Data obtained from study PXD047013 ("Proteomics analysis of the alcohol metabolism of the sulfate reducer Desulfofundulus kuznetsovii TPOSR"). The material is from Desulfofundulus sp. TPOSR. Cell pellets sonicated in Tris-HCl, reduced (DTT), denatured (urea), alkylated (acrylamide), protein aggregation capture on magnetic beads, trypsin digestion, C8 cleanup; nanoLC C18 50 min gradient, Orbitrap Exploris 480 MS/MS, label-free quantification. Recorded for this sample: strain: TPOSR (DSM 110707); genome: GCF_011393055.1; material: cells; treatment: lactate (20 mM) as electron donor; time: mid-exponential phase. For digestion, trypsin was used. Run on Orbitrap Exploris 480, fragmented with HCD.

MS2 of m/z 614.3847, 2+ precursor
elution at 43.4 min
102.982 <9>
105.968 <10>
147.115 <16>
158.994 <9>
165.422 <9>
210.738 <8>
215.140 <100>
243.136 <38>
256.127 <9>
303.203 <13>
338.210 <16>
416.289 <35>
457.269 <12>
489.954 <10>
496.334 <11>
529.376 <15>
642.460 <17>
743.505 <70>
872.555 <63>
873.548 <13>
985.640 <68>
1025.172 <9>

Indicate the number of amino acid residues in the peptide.
The peptide has 11 residues.

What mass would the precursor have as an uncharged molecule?
That works out to 1226.755 Da: (m/z − 1.00728) × 2.

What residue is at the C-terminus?
Lysine, symbol K.

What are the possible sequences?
{"EILETLILGVK": 0.99}

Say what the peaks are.
215.140	a2
743.505	y7
985.640	y9
872.555	y8
243.136	b2
416.289	y4
642.460	y6
147.115	y1
338.210	b3-18
529.376	y5
303.203	y3
457.269	int ILET

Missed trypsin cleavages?
No missed sites.

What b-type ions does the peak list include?
b2.